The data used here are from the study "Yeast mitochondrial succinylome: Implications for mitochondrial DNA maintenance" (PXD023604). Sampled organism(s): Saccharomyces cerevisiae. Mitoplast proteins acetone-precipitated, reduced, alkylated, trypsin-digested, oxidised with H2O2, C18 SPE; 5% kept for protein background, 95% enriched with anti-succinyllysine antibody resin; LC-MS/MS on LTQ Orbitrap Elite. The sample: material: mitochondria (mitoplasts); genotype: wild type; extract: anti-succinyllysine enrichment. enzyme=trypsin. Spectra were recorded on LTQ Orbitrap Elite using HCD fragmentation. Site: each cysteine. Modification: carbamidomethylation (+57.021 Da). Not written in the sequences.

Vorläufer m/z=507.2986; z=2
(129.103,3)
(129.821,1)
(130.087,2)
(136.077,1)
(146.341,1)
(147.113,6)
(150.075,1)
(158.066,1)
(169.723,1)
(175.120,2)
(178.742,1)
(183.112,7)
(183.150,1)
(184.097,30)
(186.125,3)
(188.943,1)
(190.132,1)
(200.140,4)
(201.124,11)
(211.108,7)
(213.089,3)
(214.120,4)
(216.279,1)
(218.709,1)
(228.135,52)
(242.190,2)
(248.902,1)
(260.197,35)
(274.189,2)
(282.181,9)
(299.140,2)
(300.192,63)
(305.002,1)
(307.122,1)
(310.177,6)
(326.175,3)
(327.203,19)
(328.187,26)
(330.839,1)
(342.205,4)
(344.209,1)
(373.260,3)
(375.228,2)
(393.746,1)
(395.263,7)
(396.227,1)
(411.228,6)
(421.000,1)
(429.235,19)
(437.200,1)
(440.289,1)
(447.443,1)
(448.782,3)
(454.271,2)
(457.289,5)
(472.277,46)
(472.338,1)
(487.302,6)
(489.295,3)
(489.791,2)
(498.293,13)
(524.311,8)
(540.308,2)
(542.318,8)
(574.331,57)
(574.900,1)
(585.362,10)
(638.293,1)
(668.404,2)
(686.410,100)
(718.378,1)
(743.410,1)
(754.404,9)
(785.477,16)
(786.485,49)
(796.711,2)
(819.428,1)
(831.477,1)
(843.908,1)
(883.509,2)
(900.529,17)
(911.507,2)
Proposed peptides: {"K[+100.0160]VTLPDLK": "high"}
Modified residues: succinylation on K1
Calculated monoisotopic mass: 1012.5805 Da
Bonds covered: 7 of 7
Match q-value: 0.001
Measured neutral mass: 1012.583 Da
Termini: one end was not made by the enzyme
Assigned peaks: 686.41: y6, 300.19: a2, 472.28: y4, 260.20: y2, 328.19: b2, 429.24: b3, 785.48: y7, 498.29: precursor-18^2, 201.12: a1, 585.36: y5, 754.40: b6, 542.32: b4, 524.31: b4-18, 310.18: b2-18, 147.11: y1, 411.23: b3-18, 213.09: int PD, 129.10: y1-18, 454.27: y4-18, 668.40: y6-18, 130.09: y1-17, 375.23: y3